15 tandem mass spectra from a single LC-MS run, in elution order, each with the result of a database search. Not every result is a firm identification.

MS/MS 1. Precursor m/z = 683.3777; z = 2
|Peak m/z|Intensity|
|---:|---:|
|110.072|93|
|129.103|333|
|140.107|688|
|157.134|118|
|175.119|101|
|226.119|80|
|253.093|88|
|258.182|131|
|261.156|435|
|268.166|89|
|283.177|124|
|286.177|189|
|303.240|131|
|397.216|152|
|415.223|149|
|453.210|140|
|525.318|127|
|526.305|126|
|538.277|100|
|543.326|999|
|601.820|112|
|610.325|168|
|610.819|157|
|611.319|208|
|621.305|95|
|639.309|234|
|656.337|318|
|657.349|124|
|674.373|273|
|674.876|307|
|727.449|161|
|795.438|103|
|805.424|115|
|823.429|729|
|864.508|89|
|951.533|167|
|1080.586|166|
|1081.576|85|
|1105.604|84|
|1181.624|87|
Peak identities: 110.072 Imm-H | 129.103 y1-H2O | 157.134 a1 | 258.182 a2 | 261.156 y2 | 268.166 b2-H2O | 283.177 int(PGK) | 286.177 b2 | 415.223 b3 | 526.305 y5-NH3 | 543.326 y5 | 601.820 b10-NH3^2 | 610.325 b10^2 | 611.319 a5 | 621.305 b5-H2O | 639.309 b5 | 674.373 precursor-H2O^2 | 674.876 precursor-NH3^2 | 727.449 y6 | 795.438 a6 | 805.424 b6-H2O | 823.429 b6 | 864.508 y7 | 951.533 y8 | 1080.586 y9 | 1105.604 b9 | 1181.624 y10
Top candidate: [Propionyl]-KTESHK[Propionyl]PGKNK
Match confidence: 0.80
Lower-ranked matches: K[Propionyl]TESHK[Propionyl]PGKNK (confidence 0.10)
The fragments leave the site open.
Source protein: Histone H2A type 2-B (H2AC21, Q8IUE6)
Position in protein: 120-130

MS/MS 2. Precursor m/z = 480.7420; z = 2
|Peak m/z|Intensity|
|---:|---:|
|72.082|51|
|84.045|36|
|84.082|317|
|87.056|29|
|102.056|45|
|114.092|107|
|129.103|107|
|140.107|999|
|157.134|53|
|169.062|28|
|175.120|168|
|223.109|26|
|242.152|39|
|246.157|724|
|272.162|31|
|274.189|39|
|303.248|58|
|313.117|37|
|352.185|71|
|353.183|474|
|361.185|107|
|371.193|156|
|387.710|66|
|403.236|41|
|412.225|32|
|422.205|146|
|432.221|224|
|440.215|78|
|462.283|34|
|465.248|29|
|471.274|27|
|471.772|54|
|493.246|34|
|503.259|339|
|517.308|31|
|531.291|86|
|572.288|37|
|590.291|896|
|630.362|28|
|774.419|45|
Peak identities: 84.045 Imm-E-H2O | 102.056 a1 | 169.062 b2-H2O | 175.120 y1 | 242.152 int(GK[Propionyl]) | 246.157 y2 | 272.162 int(K[Propionyl]S) | 353.183 b3-H2O | 361.185 y3 | 371.193 b3 | 387.710 y7^2 | 432.221 y4 | 440.215 b4-H2O | 503.259 y5 | 590.291 y6 | 774.419 y7
Top candidate: EGK[Propionyl]SAADAR
Match confidence: 0.90
Elemental formula: C38H65N13O16
Theoretical neutral mass: 959.4672 Da
Mass error: +2.3 ppm
Source protein: Integrin-linked kinase-associated serine/threonine phosphatase 2C (ILKAP, Q9H0C8)
Position in protein: 354-362

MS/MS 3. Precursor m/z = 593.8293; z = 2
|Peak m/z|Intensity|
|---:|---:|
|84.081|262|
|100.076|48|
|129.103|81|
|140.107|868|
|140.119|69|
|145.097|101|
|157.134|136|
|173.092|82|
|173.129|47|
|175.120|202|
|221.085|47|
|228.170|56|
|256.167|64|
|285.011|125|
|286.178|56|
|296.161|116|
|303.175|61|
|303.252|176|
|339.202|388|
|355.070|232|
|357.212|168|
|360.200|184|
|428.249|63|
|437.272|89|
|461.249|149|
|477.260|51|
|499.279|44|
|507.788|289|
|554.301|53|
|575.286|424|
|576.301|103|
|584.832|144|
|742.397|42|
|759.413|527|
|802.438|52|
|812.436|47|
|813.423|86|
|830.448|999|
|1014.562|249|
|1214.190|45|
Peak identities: 145.097 a2 | 173.092 b2 | 175.120 y1 | 228.170 int(K[Propionyl]A-CO) | 256.167 int(K[Propionyl]A) | 286.178 int(TK[Propionyl]) | 303.175 y2 | 339.202 b3-H2O | 357.212 b3 | 360.200 y3 | 428.249 b4 | 461.249 y4 | 499.279 y8-NH3^2 | 507.788 y8^2 | 575.286 y5 | 584.832 precursor-H2O^2 | 742.397 y6-NH3 | 759.413 y6 | 812.436 y7-H2O | 813.423 y7-NH3 | 830.448 y7 | 1014.562 y8
Top candidate: ATK[Propionyl]AK[Propionyl]NTGQR
Match confidence: 0.90
Elemental formula: C49H87N17O17
Theoretical neutral mass: 1185.6466 Da
Mass error: -2.1 ppm
Source protein: TATA box-binding protein-associated factor RNA polymerase I subunit D (TAF1D, Q9H5J8)
Position in protein: 265-274

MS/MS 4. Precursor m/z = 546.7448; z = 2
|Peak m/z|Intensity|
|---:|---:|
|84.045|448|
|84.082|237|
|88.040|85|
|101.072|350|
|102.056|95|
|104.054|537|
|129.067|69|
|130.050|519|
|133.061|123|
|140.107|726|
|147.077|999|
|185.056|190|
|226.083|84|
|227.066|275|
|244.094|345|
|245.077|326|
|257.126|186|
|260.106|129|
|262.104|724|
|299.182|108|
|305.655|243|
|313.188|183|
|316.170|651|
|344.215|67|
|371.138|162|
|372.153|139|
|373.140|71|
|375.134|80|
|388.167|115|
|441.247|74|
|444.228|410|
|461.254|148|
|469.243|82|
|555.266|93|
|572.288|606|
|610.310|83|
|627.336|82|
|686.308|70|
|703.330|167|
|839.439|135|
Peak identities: 84.045 Imm-Q-NH3 | 88.040 Imm-D | 101.072 Imm-Q | 104.054 Imm-M | 129.067 y1-H2O | 130.050 y1-NH3 | 147.077 y1 | 244.094 y2-H2O | 245.077 y2-NH3 | 257.126 int(QQ) | 260.106 int(QM) | 262.104 y2 | 313.188 int(K[Propionyl]Q) | 316.170 b2 | 372.153 y3-H2O | 373.140 y3-NH3 | 375.134 int(MQD) | 388.167 int(QQM) | 441.247 int(K[Propionyl]QQ) | 444.228 b3 | 555.266 b4-NH3 | 572.288 b4 | 686.308 b5-NH3 | 703.330 b5
Top candidate: MK[Propionyl]QQMQDQ
Match confidence: 0.90
Elemental formula: C43H73N13O16S2
Theoretical neutral mass: 1091.4740 Da
Mass error: +1.0 ppm
Source protein: Septin-5 (SEPTIN5, Q99719)
Position in protein: 362-369

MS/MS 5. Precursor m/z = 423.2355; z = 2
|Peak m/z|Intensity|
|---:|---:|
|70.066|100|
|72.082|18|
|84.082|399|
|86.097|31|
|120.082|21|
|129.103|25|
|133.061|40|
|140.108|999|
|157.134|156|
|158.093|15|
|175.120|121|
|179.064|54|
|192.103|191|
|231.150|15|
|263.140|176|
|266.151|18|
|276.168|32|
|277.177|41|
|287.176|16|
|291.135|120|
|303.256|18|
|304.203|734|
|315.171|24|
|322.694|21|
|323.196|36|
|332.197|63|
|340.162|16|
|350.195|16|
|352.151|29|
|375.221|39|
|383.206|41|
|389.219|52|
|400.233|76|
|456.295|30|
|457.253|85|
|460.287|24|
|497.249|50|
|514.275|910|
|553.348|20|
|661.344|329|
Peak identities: 70.066 Imm-P | 120.082 Imm-F | 157.134 a1 | 158.093 y1-NH3 | 175.120 y1 | 304.203 a2 | 315.171 b2-NH3 | 332.197 b2 | 383.206 y4-NH3 | 389.219 b3 | 400.233 y4 | 457.253 y5 | 497.249 y6-NH3 | 514.275 y6 | 661.344 y7
Top candidate: K[Propionyl]FGGPGAR
Match confidence: 0.85
Elemental formula: C38H60N12O10
Theoretical neutral mass: 844.4555 Da
Mass error: +1.1 ppm
Source protein: Small ribosomal subunit protein uS9 (RPS16, P62249)
Position in protein: 131-138

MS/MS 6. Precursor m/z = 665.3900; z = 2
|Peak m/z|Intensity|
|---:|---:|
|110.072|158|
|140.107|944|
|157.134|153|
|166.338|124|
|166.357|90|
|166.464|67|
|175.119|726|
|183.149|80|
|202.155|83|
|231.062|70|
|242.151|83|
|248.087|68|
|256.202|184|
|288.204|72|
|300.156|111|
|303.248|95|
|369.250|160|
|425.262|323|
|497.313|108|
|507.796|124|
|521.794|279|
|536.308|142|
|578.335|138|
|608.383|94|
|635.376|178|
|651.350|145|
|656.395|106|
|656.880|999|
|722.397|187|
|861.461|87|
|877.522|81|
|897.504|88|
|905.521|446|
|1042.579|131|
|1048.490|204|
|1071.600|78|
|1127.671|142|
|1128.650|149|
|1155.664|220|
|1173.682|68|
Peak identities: 110.072 Imm-H | 157.134 a1 | 175.119 y1 | 242.151 b2 | 288.204 y2 | 425.262 y3 | 521.794 b9^2 | 536.308 y9-NH3^2 | 578.335 b10^2 | 608.383 b5 | 656.880 precursor-NH3^2 | 722.397 y6 | 861.461 y7-NH3 | 877.522 a8 | 905.521 b8 | 1042.579 b9 | 1071.600 y9-NH3 | 1127.671 a10 | 1155.664 b10
Top candidate: K[Propionyl]GPIRAPEHLR
Match confidence: 0.80
Lower-ranked matches: [Propionyl]-KGPIRAPEHLR (confidence 0.10)
The fragments leave the site open.
Source protein: E3 ubiquitin-protein ligase RNF113A (RNF113A, O15541)
Position in protein: 180-190

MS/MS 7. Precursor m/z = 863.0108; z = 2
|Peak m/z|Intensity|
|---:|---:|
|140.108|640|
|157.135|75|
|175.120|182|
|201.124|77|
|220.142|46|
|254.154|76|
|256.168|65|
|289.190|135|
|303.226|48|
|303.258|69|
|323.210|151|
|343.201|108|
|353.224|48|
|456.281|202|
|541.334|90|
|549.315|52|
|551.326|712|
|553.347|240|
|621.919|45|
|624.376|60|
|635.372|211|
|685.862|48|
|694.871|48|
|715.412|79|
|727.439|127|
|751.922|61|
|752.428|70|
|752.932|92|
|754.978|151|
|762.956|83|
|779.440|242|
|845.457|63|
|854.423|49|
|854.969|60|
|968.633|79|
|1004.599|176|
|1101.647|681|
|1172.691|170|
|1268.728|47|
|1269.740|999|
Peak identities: 175.120 y1 | 201.124 b2 | 254.154 b3-H2O | 256.168 int(AK[Propionyl]) | 323.210 int(PPK) | 343.201 int(SAK[Propionyl]) | 456.281 b4 | 551.326 y9^2 | 553.347 y4 | 624.376 b6 | 635.372 b12^2 | 727.439 y12^2 | 762.956 y13^2 | 779.440 y6 | 1004.599 y8 | 1101.647 y9 | 1172.691 y10 | 1269.740 b12
Top candidate: LSAK[Propionyl]PAPPKPEPK[Propionyl]PR
Match confidence: 0.90
Elemental formula: C80H133N21O21
Theoretical neutral mass: 1723.9985 Da
Mass error: +5.0 ppm
Source protein: High mobility group nucleosome-binding domain-containing protein 3 (HMGN3, Q15651)
Position in protein: 30-44

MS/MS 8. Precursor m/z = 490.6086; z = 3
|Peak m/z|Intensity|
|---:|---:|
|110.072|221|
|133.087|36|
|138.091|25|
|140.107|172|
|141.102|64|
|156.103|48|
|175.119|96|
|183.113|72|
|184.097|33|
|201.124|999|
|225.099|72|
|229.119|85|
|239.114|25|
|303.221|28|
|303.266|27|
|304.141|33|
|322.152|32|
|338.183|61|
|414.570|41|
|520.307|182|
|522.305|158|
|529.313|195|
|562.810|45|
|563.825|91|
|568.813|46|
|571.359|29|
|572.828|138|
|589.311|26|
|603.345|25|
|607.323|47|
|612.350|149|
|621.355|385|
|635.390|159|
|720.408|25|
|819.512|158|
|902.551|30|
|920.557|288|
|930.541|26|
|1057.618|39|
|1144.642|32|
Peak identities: 110.072 Imm-H | 175.119 y1 | 201.124 a2 | 225.099 int(SH) | 229.119 b2 | 239.114 int(HT) | 304.141 int(PSH-H2O) | 322.152 int(PSH) | 338.183 y2 | 414.570 y9^3 | 520.307 y7-H2O^2 | 522.305 y3 | 529.313 y7^2 | 563.825 y8-H2O^2 | 572.828 y8^2 | 607.323 int(PSHTK[Propionyl]) | 612.350 y9-H2O^2 | 621.355 y9^2 | 635.390 y4 | 720.408 int(PSHTK[Propionyl]I) | 819.512 y5 | 902.551 y6-H2O | 920.557 y6 | 1057.618 y7 | 1144.642 y8
Top candidate: DLPSHTK[Propionyl]IK[Propionyl]YR
Match confidence: 0.90
Elemental formula: C67H108N18O19
Theoretical neutral mass: 1468.8038 Da
Mass error: +0.1 ppm
Source protein: Spliceosome-associated protein CWC15 homolog (CWC15, Q9P013)
Position in protein: 34-44

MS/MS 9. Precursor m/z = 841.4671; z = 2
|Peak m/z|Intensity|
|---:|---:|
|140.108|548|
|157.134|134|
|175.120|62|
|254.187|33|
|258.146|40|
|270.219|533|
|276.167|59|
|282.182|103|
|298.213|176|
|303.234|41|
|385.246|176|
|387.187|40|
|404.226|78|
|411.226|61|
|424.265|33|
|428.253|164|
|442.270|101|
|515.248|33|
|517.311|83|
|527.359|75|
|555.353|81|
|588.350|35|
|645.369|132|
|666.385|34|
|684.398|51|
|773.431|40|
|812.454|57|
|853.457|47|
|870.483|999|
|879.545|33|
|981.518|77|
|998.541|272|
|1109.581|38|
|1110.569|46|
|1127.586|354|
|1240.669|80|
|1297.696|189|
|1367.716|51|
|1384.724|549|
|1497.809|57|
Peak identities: 157.134 a1 | 175.120 y1 | 258.146 int(LSG) | 270.219 a2 | 276.167 y2 | 298.213 b2 | 385.246 b3 | 387.187 int(SGLE) | 404.226 y3 | 442.270 b4 | 517.311 y4 | 527.359 a5 | 555.353 b5 | 588.350 y5 | 645.369 y6 | 666.385 b6-H2O | 684.398 b6 | 773.431 y7 | 812.454 b7 | 853.457 y8-NH3 | 870.483 y8 | 981.518 y9-NH3 | 998.541 y9 | 1109.581 y10-H2O | 1127.586 y10 | 1240.669 y11 | 1297.696 y12 | 1384.724 y13 | 1497.809 y14
Top candidate: K[Propionyl]LSGLEQPQGALQTR
Match confidence: 0.85
Lower-ranked matches: [Propionyl]-KLSGLEQPQGALQTR (confidence 0.05)
The fragments leave the site open.
Elemental formula: C72H124N22O24
Theoretical neutral mass: 1680.9159 Da
Mass error: +2.2 ppm
Source protein: WD repeat-containing protein 74 (WDR74, Q6RFH5)
Position in protein: 359-373

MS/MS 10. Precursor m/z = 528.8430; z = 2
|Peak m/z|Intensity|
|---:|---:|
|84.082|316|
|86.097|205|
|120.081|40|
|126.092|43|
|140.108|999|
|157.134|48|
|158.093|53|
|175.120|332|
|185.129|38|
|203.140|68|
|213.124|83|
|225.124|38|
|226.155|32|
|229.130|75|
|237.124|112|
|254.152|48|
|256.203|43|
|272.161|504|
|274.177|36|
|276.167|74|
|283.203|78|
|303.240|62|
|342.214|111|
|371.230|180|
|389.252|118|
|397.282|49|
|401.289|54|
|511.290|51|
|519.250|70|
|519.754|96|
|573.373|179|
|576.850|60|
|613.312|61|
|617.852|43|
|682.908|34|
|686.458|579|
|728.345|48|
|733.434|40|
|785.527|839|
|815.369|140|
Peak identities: 86.097 Imm-L/I | 158.093 y1-NH3 | 175.120 y1 | 254.152 b2-H2O | 272.161 b2 | 276.167 y2 | 371.230 b3 | 389.252 y3 | 397.282 int(K[Propionyl]VL) | 573.373 y4 | 686.458 y5 | 785.527 y6
Top candidate: SK[Propionyl]VLK[Propionyl]LTR
Match confidence: 0.90
Elemental formula: C48H89N13O13
Theoretical neutral mass: 1055.6703 Da
Mass error: +1.1 ppm
Source protein: Ectonucleoside triphosphate diphosphohydrolase 6 (ENTPD6, O75354)
Position in protein: 448-455

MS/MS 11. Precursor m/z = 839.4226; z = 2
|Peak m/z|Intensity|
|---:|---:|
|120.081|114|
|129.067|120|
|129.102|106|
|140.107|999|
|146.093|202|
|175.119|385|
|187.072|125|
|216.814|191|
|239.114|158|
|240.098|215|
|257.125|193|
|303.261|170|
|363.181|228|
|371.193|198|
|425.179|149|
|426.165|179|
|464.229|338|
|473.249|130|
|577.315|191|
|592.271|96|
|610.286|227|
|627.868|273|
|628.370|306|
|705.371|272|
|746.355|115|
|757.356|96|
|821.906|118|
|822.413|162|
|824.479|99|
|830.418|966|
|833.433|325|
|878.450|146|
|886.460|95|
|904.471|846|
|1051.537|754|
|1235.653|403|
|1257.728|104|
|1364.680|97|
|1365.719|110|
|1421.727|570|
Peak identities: 120.081 Imm-F | 175.119 y1 | 187.072 int(GE) | 239.114 b2-H2O | 240.098 b2-NH3 | 257.125 b2 | 363.181 y3 | 371.193 int(GEK[Propionyl]) | 425.179 b4-H2O | 426.165 b4-NH3 | 464.229 y4 | 577.315 y5 | 610.286 b5-NH3 | 705.371 y6 | 757.356 b6-NH3 | 830.418 precursor-H2O^2 | 833.433 y7 | 886.460 y8-H2O | 904.471 y8 | 1051.537 y9 | 1235.653 y10 | 1421.727 y12
Top candidate: QQGEK[Propionyl]FAQQITGMR
Match confidence: 0.90
Elemental formula: C71H116N22O23S
Theoretical neutral mass: 1676.8304 Da
Mass error: +0.1 ppm
Source protein: Ras-related protein Rab-12 (RAB12, Q6IQ22)
Position in protein: 168-181

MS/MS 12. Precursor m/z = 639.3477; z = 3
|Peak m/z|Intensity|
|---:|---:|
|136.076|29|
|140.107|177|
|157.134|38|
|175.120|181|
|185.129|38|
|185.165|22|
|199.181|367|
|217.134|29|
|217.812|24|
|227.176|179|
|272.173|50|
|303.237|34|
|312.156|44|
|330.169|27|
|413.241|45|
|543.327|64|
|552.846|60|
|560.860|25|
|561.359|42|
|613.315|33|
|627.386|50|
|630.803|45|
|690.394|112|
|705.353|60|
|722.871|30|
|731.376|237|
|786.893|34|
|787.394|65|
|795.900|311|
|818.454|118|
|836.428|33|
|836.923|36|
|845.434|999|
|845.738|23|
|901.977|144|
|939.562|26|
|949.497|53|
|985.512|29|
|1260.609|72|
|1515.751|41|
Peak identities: 175.120 y1 | 199.181 a2 | 227.176 b2 | 413.241 int(VEK[Propionyl]) | 630.803 y11-NH3^2 | 705.353 y6 | 722.871 y12-NH3^2 | 731.376 y12^2 | 786.893 y13-H2O^2 | 787.394 y13-NH3^2 | 795.900 y13^2 | 836.428 y14-H2O^2 | 836.923 y14-NH3^2 | 845.434 y14^2 | 901.977 y15^2 | 1260.609 y11-NH3
Top candidate: IIVEK[Propionyl]PFGRDLQSSDR
Match confidence: 0.40

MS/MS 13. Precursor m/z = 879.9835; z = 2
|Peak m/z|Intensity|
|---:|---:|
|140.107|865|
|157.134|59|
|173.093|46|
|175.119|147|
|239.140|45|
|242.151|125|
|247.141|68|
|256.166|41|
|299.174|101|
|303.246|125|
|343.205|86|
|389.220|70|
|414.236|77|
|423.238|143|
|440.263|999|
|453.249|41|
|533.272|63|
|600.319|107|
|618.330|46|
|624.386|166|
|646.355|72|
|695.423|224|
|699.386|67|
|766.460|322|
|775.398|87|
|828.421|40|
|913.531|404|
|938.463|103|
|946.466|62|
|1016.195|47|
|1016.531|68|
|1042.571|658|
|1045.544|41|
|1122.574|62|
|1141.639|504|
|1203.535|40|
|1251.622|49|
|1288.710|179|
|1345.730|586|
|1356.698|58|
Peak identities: 173.093 b2 | 175.119 y1 | 242.151 int(GK[Propionyl]) | 256.166 int(AK[Propionyl]) | 299.174 int(GK[Propionyl]G) | 389.220 int(K[Propionyl]GF) | 414.236 b4 | 423.238 y4-NH3 | 440.263 y4 | 453.249 b5-H2O | 600.319 b6-H2O | 618.330 b6 | 624.386 y5 | 695.423 y6 | 699.386 b7-H2O | 766.460 y7 | 828.421 b8-H2O | 913.531 y8 | 1042.571 y9 | 1141.639 y10 | 1288.710 y11 | 1345.730 y12
Top candidate: ATGK[Propionyl]GFVEFAAK[Propionyl]PPAR
Match confidence: 0.90
Elemental formula: C82H127N21O22
Theoretical neutral mass: 1757.9465 Da
Mass error: +3.4 ppm
Source protein: Paraspeckle component 1 (PSPC1, Q8WXF1)
Position in protein: 195-210

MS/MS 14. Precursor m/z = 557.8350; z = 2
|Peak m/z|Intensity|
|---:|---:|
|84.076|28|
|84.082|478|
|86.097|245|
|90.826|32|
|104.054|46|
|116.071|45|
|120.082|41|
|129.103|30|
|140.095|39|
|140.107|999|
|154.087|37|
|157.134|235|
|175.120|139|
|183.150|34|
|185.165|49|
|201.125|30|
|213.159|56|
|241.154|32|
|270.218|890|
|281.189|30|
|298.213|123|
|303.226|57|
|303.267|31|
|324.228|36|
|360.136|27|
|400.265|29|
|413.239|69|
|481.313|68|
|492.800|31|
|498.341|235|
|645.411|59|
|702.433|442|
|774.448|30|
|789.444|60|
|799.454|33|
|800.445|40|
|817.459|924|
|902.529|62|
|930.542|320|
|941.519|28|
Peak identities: 86.097 Imm-L/I | 120.082 Imm-F | 157.134 a1 | 175.120 y1 | 270.218 a2 | 281.189 b2-NH3 | 298.213 b2 | 324.228 int(PLL) | 413.239 b3 | 481.313 y4-NH3 | 498.341 y4 | 645.411 y5 | 702.433 y6 | 799.454 y7-H2O | 817.459 y7 | 930.542 y8
Top candidate: K[Propionyl]LDGFPLLR
Match confidence: 0.90
Elemental formula: C53H87N13O13
Theoretical neutral mass: 1113.6546 Da
Mass error: +0.7 ppm
Source protein: U2 small nuclear ribonucleoprotein A' (SNRPA1, P09661)
Position in protein: 56-64

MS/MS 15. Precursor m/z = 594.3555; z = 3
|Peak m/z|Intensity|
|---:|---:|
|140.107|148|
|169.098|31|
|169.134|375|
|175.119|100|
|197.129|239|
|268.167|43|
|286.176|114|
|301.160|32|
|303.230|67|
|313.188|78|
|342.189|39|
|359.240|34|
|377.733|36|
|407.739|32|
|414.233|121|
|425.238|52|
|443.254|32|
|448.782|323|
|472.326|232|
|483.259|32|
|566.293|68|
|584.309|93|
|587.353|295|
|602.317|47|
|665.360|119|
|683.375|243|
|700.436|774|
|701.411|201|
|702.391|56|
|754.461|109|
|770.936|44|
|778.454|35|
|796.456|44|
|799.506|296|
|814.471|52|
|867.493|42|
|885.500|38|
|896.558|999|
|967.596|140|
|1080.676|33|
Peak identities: 169.098 int(AP) | 169.134 int(PV-CO) | 175.119 y1 | 197.129 int(PV) | 268.167 b2-H2O | 286.176 b2 | 313.188 int(K[Propionyl]Q) | 342.189 b6-H2O^2 | 359.240 y2 | 407.739 b7^2 | 414.233 b3 | 425.238 int(PVID) | 443.254 b8^2 | 448.782 y7^2 | 472.326 y3 | 483.259 b4-H2O | 584.309 b5-H2O | 587.353 y4 | 602.317 b5 | 683.375 b6-H2O | 700.436 y5 | 796.456 b7-H2O | 799.506 y6 | 814.471 b7 | 867.493 b8-H2O | 885.500 b8 | 896.558 y7 | 967.596 y8 | 1080.676 y9
Top candidate: TK[Propionyl]QSTVLAPVIDLK[Propionyl]R
Match confidence: 0.90
Elemental formula: C80H141N21O24
Theoretical neutral mass: 1780.0458 Da
Mass error: -0.7 ppm
Source protein: Splicing factor 45 (RBM17, Q96I25)
Position in protein: 45-59

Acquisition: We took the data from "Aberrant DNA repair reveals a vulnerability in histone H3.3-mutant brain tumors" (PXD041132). The sample under study is from Homo sapiens. The study asks how pediatric glioma histone H3.3 mutations (K27M, G34R, G34V) affect histone modifications alongside aberrant DNA repair. U2OS cells expressing SNAP-tagged wild-type or mutant H3.3 were extracted, and histone bands were profiled for post-translational modifications by label-free LC-MS/MS, with solvent blanks included. Experimental condition: strain: U2OS; material: cells (histone gel bands from total extract). For digestion, trypsin was used. Spectra from Q Exactive HF, fragmentation method HCD.